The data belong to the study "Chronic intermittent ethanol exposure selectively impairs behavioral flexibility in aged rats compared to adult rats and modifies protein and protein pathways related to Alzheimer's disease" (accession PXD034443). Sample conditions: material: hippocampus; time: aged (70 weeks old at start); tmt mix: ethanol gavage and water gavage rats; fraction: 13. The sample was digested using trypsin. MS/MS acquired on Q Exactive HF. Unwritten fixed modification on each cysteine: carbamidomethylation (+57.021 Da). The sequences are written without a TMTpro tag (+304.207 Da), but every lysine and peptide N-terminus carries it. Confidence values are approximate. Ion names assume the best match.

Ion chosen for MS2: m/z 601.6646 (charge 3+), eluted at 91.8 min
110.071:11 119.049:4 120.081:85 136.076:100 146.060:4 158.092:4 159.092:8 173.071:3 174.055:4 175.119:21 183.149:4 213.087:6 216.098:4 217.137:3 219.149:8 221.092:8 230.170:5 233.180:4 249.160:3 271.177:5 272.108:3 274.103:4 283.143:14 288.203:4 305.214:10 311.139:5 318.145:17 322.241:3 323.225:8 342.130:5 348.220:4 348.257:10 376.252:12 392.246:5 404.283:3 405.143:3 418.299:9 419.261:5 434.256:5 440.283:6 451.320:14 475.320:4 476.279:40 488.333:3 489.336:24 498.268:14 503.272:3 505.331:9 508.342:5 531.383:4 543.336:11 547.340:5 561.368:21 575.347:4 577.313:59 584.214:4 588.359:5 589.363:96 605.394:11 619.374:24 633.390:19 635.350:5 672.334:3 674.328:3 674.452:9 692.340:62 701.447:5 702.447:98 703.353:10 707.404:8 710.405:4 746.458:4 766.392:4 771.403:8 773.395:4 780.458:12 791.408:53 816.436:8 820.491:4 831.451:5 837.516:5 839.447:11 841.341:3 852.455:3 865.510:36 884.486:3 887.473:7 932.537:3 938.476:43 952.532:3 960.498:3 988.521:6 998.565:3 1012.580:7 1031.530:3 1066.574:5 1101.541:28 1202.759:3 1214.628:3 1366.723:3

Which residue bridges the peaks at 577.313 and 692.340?
With a residue mass of 115.027, aspartate (D) matches the gap of 115.027.

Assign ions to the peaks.
175.119 (y1 +R), 288.203 (y2 +I), 577.313 (y5 +GTM), 692.340 (y6 +D), 791.408 (y7 +V), 938.476 (y8 +F), 1101.541 (y9 +Y), 1214.628 (y10 +I), 419.261 (b1 +N), 476.279 (b2 +G), 589.363 (b3 +L), 702.447 (b4 +I), 865.510 (b5 +Y), 1012.580 (b6 +F), 158.092 (y1-17), 271.177 (y2-17), 674.328 (y6-18), 773.395 (y7-18), 1366.723 (b10-18), 561.368 (a3), 674.452 (a4), 837.516 (a5), 274.103 (int DGT), 283.143 (int YF-28), 311.139 (int YF), 405.143 (int DGTM), 120.081 (immonium F), 136.076 (immonium Y), 305.214 (tag ion)

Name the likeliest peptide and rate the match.
NGLIYFVDGTMIR
Estimated confidence: secure, 99%